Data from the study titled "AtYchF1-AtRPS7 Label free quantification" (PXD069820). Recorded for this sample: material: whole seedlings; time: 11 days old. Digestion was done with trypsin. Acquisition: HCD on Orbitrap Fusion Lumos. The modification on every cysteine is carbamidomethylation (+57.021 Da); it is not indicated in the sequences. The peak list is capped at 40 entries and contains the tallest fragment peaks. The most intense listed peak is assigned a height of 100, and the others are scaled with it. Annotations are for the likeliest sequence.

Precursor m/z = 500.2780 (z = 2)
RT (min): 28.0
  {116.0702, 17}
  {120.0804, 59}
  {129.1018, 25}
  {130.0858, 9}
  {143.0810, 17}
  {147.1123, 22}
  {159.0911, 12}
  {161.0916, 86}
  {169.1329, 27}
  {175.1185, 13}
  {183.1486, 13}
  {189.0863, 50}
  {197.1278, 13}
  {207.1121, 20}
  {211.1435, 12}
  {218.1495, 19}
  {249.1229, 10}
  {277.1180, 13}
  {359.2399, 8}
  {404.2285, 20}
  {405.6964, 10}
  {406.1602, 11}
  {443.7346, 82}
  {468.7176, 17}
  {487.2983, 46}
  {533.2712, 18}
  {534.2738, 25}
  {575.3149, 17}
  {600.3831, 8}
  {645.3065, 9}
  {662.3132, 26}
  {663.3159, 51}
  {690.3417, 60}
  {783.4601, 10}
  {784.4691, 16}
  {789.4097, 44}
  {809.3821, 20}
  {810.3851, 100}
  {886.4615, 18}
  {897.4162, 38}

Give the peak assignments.
* 175.1185 = y1+
* 359.2399 = y3+
* 575.3149 = y5+
* 690.3417 = y6+
* 789.4097 = y7+
* 886.4615 = y8+
* 443.7346 = y8++
* 211.1435 = b2+
* 183.1486 = a2+

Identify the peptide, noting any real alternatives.
1. LPVDTDLAR (high)

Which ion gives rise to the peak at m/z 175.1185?
Peak at m/z 175.1185, assigned y1+: the last residue (R), charge 1+.

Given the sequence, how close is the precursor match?
A theoretical m/z of 500.2771 puts the error at +1.8 ppm.

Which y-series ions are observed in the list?
y1, y3, y5, y6, y7 and y8.